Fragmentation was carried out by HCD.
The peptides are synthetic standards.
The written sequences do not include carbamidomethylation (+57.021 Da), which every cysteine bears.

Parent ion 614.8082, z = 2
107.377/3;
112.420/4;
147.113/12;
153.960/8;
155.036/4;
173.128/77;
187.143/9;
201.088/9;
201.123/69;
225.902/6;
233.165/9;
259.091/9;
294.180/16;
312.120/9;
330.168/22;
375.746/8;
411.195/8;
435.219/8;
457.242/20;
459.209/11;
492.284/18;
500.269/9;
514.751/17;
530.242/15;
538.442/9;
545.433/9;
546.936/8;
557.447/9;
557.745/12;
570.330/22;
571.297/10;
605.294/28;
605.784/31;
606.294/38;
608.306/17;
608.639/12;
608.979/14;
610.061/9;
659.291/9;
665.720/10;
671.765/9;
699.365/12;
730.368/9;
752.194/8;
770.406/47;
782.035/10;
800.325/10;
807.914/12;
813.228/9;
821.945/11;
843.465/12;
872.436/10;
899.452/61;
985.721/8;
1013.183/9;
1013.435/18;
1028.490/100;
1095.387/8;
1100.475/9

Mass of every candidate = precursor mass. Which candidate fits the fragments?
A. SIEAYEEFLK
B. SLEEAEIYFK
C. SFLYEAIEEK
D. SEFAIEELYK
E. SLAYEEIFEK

Answer: B
Matched b and y fragment ions: 7 for A, 15 for B, 2 for C, 2 for D and 6 for E.

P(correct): 0.99
Peak labels: y(1) 147.11, a(2) 173.13, int(EA) 201.09, b(2) 201.12, int(EE) 259.09, y(2) 294.18, b(3) 330.17, y(3) 457.24, b(4) 459.21, y(8)²⁺ 514.75, b(5) 530.24, y(4) 570.33, y(9)²⁺ 571.30, parent-NH3²⁺ 606.29, b(6) 659.29, y(5) 699.37, y(6) 770.41, y(7) 899.45, y(8) 1028.49